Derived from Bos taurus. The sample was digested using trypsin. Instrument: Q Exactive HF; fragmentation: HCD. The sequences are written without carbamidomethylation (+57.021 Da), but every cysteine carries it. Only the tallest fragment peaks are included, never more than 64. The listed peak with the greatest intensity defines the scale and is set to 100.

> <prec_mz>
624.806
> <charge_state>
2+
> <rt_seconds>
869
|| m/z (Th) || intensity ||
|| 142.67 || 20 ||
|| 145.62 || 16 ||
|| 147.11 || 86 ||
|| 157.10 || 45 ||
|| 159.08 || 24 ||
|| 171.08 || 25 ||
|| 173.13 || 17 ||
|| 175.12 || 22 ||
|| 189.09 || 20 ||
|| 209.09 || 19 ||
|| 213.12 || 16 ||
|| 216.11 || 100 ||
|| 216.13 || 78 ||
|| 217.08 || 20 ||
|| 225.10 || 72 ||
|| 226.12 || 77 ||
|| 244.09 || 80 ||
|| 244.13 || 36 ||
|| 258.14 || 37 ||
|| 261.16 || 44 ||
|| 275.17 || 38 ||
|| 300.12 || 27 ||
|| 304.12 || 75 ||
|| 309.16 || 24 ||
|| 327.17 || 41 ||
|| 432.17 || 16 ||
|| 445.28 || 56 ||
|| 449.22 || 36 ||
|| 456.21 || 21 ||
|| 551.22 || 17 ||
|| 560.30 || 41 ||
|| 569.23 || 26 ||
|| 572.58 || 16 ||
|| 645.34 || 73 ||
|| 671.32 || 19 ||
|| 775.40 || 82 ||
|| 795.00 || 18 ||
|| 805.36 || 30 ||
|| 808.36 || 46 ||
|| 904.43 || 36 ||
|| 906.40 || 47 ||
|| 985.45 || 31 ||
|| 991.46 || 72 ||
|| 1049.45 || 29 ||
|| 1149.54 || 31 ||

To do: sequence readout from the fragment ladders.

The precursor has m/z 624.806 and charge 2+, which gives a neutral mass of 1247.597 Da.

Starting from water plus a proton (19.018), the y series reads from the C-terminus:
y1 147.11: +128.09 = K
y2 275.17: +128.06 = Q
y4 445.28: +170.11 = possibly A + V, or G + L/I
y5 560.30: +115.02 = D
y7 775.40: +215.10 = possibly N + T, or Q + S
y8 904.43: +129.03 = E
y9 991.46: +87.03 = S
y11 1149.54: +158.08 = possibly A + S, or G + T
From the final y ion to the full peptide (MH+): 99.06 = V

b series from the N-terminal end, starting value H+ (1.007):
b 157.10: +156.09 = possibly R, or G + V
b 258.14: +101.04 = T

From b 157.10, y 1149.54 and the neutral mass: 57.03 = G

The steps fix VGTSE<gap 215.10>D<gap 170.11>QK, where a mass stands for residues that they leave open.

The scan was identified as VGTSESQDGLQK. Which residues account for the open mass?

The gap of 215.10 is SQ, calculated 215.091.
The gap of 170.11 is GL, calculated 170.106.
The whole peptide comes to 1247.599 Da, against 1247.597 measured.

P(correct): 99%
Assigned peaks:
147.11,y1
275.17,y2
445.28,y4
560.30,y5
775.40,y7
904.43,y8
991.46,y9
1149.54,y11
157.10,b2
258.14,b3
327.17,b4-H2O
456.21,b5-H2O
432.17,internal SESQ
Probably co-isolated: HSQTDKEPM[+15.9949]CPVGMNK, charge 3, m/z 625.61; its peaks: b2 225.10, y2 261.16, y4 449.22, b5 569.23, y6 645.34, y7 805.36, y9 1049.45